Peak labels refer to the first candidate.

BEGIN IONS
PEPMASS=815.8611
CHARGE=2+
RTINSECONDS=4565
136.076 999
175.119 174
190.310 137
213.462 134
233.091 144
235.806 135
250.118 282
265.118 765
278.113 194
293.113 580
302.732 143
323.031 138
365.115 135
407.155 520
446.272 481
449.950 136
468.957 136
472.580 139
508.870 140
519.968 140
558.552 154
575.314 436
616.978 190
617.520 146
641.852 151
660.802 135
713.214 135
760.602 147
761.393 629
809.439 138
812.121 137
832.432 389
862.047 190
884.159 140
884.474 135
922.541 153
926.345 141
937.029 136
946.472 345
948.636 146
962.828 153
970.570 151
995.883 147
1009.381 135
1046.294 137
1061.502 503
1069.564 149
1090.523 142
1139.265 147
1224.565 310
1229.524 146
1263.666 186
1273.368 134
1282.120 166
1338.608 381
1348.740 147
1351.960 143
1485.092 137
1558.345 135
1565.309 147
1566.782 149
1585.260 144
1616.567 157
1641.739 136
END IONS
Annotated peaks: y1 +R 175.12, y4 +TGI 446.27, y5 +E 575.31, y6 +W 761.39, y7 +A 832.43, y8 +N 946.47, y9 +D 1061.50, y10 +Y 1224.57, y11 +N 1338.61, b2 +YE 293.11, b3 +N 407.16, y11-18^2 660.80, a2 265.12, internal-NY-28 250.12, internal-NY 278.11, imm Y 136.08
Rank 1: YENYDNAWETGIR, probability 0.99
Molecular formula: C72H99N19O25; Calculated mass: 1629.7059 Da; Intensity explained: 50%; Bond coverage: 9 of 12; Residues the ladder does not order: Y1-E2, T10-I12

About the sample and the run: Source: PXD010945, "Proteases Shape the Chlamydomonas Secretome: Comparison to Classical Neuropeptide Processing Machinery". organism=Chlamydomonas reinhardtii. Soluble secretome of mating Chlamydomonas reinhardtii gametes (plus and minus mixed) was analysed to find proteases and cleaved extracellular matrix proteins such as pherophorins. Proteins were fractionated by SDS-PAGE gel slices and identified by LC-MS/MS. Runs are replicate secretome preparations without a comparison between conditions. Sample conditions: material: soluble secretome of mating gametes; extract: SDS-PAGE gel slice, tryptic digest. For digestion, trypsin was used. The instrument in this experiment was Orbitrap Fusion.